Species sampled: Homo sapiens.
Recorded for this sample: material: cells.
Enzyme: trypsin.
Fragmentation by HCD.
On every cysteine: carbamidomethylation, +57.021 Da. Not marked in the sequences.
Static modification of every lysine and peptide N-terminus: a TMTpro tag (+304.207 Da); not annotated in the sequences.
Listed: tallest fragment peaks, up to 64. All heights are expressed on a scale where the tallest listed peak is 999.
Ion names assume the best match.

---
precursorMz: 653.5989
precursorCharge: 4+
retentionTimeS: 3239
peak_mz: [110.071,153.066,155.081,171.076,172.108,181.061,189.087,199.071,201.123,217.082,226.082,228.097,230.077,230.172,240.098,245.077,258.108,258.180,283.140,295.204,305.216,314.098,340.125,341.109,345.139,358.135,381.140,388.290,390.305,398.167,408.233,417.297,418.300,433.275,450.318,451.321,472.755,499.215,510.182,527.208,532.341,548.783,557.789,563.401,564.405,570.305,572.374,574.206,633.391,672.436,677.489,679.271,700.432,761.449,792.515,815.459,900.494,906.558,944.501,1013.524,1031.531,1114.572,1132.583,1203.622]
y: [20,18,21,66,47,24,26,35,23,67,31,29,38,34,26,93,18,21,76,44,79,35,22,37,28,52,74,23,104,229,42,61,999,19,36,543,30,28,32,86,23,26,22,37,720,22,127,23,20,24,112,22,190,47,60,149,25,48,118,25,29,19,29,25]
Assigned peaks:
  155.081 internal-PG
  171.076 internal-ST-18
  189.087 internal-ST
  199.071 internal-ES-18
  217.082 internal-ES
  230.077 internal-ND
  240.098 internal-EQ-18
  245.077 internal-DE
  258.108 internal-EQ
  283.140 internal-PGQ
  305.216 whole tag
  345.139 internal-SEQ
  358.135 internal-QND
  390.305 a1
  398.167 internal-PGQD
  418.300 b1
  451.321 y1
  527.208 internal-PGQDE
  564.405 y2
  572.374 b3
  672.436 a4
  677.489 y3
  700.432 b4
  792.515 y4
  815.459 b5
  906.558 y5
  944.501 b6
  1013.524 b7-18
  1031.531 b7
  1114.572 b8-18
  1132.583 b8
  1203.622 b9
Rank 1: LPGQDESTAGTSEQNDILK
Confidence in the match: high
Chemical formula: C98[13C]14H185N25[15N]4O41
Precursor mass error: +1.2 ppm
Share of listed intensity explained: 81%
Backbone bonds with an ion: 13 of 18
Protein's organism: Homo sapiens
Observed mass: 2610.366 Da